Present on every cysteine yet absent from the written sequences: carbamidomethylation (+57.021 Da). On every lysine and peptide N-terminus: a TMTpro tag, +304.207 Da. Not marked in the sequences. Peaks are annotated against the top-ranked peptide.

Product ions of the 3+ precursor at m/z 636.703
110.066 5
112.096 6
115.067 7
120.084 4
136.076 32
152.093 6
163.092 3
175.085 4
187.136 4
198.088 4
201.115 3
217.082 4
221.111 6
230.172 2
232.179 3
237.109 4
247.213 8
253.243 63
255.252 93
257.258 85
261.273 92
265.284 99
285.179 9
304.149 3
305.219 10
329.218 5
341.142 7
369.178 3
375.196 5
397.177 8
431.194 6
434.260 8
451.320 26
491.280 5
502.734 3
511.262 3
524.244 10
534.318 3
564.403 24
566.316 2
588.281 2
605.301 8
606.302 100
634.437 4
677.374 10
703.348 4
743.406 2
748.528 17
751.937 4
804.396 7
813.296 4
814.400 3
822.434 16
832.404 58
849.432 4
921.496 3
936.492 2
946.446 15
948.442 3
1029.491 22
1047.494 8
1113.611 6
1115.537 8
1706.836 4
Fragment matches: 451.320 -> y1 | 564.403 -> y2 | 748.528 -> y4 | 434.260 -> b1 | 491.280 -> b2 | 606.302 -> b3 | 832.404 -> b5 | 946.446 -> b6 | 1047.494 -> b7 | 814.400 -> b5-H2O | 1029.491 -> b7-H2O
Possible peptides:
1. EGDPENTLLALK - very high, 99%
Modifications: only the fixed ones
Chemical formula: C72[13C]14H144N16[15N]4O27
Calculated mass: 1907.0861 Da
Intensity explained: 29%
Bond coverage: 9 of 11
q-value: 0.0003
Measured neutral mass: 1907.087 Da
Stretches of unproven order: P4-E5, L9-A10

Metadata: Sample species: Cricetulus griseus. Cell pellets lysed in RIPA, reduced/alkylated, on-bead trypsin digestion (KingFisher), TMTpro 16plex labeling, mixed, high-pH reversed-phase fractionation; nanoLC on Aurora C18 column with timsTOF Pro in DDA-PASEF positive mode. Recorded for this sample: run type: fraction series; strain: CHO-K1 GS; material: cells; extract: tryptic peptides, high pH reversed-phase fraction; fraction: fraction 2. Proteolytic enzyme: trypsin. The data come from timsTOF Pro.